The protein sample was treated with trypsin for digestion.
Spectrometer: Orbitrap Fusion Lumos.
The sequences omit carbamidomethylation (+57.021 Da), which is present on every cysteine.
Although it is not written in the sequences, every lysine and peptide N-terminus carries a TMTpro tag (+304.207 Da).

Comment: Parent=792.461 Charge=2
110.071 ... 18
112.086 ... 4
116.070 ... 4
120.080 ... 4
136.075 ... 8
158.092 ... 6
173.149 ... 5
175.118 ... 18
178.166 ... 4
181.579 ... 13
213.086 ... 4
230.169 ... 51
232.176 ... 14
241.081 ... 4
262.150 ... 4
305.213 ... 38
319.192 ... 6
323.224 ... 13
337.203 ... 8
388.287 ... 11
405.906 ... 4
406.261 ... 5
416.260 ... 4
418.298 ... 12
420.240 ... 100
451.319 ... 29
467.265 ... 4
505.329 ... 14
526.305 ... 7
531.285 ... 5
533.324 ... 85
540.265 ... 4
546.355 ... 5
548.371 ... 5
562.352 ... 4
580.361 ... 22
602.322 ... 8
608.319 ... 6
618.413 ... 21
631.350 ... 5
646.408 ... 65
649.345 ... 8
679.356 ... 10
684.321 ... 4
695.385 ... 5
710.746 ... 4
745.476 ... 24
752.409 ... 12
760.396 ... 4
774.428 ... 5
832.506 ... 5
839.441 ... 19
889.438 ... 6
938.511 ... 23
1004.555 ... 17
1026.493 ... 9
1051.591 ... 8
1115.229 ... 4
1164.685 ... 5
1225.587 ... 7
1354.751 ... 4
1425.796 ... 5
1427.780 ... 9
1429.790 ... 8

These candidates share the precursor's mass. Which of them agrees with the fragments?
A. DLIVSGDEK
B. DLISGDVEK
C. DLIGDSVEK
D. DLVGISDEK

A, that is, DLIVSGDEK.

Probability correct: 0.99
Marked peaks: 305.213 -> cleaved tag, 420.240 -> b1, 451.319 -> y1, 505.329 -> a2, 526.305 -> y7++, 533.324 -> b2, 562.352 -> y2-H2O, 580.361 -> y2, 618.413 -> a3, 646.408 -> b3, 695.385 -> y3, 745.476 -> b4, 752.409 -> y4, 832.506 -> b5, 839.441 -> y5, 938.511 -> y6, 1004.555 -> b7, 1051.591 -> y7, 1164.685 -> y8